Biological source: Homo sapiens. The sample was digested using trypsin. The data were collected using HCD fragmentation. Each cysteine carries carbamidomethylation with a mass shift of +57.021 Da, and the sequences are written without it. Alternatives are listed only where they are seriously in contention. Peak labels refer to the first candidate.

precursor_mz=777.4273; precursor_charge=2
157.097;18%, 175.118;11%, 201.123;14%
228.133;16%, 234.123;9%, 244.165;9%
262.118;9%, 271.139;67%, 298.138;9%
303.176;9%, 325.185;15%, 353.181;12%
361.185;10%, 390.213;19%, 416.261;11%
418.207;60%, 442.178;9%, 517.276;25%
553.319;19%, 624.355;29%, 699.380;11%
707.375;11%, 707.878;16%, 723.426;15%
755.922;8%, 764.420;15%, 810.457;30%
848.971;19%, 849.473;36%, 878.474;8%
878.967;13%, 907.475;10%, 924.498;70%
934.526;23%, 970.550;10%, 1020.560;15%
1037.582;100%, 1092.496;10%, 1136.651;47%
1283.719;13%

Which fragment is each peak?
| m/z | ion |
|---|---|
| 175.118 | y(1) +R |
| 303.176 | y(2) +Q |
| 416.261 | y(3) +L |
| 553.319 | y(4) +H |
| 624.355 | y(5) +A |
| 723.426 | y(6) +V |
| 810.457 | y(7) +S |
| 924.498 | y(8) +N |
| 1037.582 | y(9) +L |
| 1136.651 | y(10) +V |
| 1283.719 | y(11) +F |
| 699.380 | y(12)(2+) +N |
| 157.097 | b(1) +[+43.0058]-I |
| 271.139 | b(2) +N |
| 418.207 | b(3) +F |
| 517.276 | b(4) +V |
| 907.475 | y(8)-17 |
| 1020.560 | y(9)-17 |
| 390.213 | a(3) |
| 228.133 | int(LN) |
| 234.123 | int(NF-28) |
| 262.118 | int(NF) |
| 361.185 | int(NFV) |

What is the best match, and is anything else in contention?
  [+43.0058]-INFVLNSVAHLQR [very strong, 99%]

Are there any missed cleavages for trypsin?
None present.